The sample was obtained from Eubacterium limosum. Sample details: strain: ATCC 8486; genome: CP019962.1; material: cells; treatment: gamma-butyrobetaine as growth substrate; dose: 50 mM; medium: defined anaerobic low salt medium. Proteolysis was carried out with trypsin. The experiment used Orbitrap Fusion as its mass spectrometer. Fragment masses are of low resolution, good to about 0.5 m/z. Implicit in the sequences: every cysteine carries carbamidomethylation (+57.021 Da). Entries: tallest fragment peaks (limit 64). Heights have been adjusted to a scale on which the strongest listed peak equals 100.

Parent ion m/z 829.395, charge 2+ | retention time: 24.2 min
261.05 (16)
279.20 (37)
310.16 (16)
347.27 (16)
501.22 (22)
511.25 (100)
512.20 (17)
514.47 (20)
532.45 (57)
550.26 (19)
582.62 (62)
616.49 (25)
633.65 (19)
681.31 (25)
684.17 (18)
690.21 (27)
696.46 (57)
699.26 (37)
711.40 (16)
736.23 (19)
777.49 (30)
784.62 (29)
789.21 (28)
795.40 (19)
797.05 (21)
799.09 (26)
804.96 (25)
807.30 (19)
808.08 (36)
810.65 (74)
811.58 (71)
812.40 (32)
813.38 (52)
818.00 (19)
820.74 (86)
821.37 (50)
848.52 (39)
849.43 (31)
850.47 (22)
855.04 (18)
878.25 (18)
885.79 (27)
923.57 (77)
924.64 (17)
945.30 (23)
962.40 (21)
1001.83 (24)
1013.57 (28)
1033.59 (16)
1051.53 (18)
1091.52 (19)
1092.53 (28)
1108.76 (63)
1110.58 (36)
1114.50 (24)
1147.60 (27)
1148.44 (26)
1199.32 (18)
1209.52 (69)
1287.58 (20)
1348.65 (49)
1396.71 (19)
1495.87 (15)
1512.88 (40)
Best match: VYDATGQINNASNYK
Confidence in the match: 99%
Close rivals: none close
Mods: none
Calculated mass: 1656.7744 Da
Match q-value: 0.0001
Residues the ladder does not order: V1-A4, S12-N13, Y14-K15
Matched peaks:
261.05 (16) (n/a)
279.20 (37) (n/a)
310.16 (16) (y2)
347.27 (16) (n/a)
501.22 (22) (n/a)
511.25 (100) (y4)
512.20 (17) (y4 M+1)
514.47 (20) (n/a)
532.45 (57) (b5-H2O)
550.26 (19) (b5)
582.62 (62) (y5)
616.49 (25) (n/a)
633.65 (19) (n/a)
681.31 (25) (n/a)
684.17 (18) (n/a)
690.21 (27) (n/a)
696.46 (57) (y6)
699.26 (37) (n/a)
711.40 (16) (n/a)
736.23 (19) (n/a)
777.49 (30) (n/a)
784.62 (29) (n/a)
789.21 (28) (n/a)
795.40 (19) (n/a)
797.05 (21) (n/a)
799.09 (26) (n/a)
804.96 (25) (n/a)
807.30 (19) (n/a)
808.08 (36) (n/a)
810.65 (74) (y7)
811.58 (71) (n/a)
812.40 (32) (n/a)
813.38 (52) (n/a)
818.00 (19) (n/a)
820.74 (86) (precursor-H2O²⁺)
821.37 (50) (precursor-NH3²⁺)
848.52 (39) (b8)
849.43 (31) (n/a)
850.47 (22) (n/a)
855.04 (18) (n/a)
878.25 (18) (n/a)
885.79 (27) (n/a)
923.57 (77) (y8)
924.64 (17) (y8 M+1)
945.30 (23) (n/a)
962.40 (21) (b9)
1001.83 (24) (n/a)
1013.57 (28) (n/a)
1033.59 (16) (y9-H2O)
1051.53 (18) (y9)
1091.52 (19) (y10-NH3)
1092.53 (28) (n/a)
1108.76 (63) (y10)
1110.58 (36) (n/a)
1114.50 (24) (n/a)
1147.60 (27) (b11)
1148.44 (26) (n/a)
1199.32 (18) (n/a)
1209.52 (69) (y11)
1287.58 (20) (n/a)
1348.65 (49) (b13)
1396.71 (19) (n/a)
1495.87 (15) (n/a)
1512.88 (40) (n/a)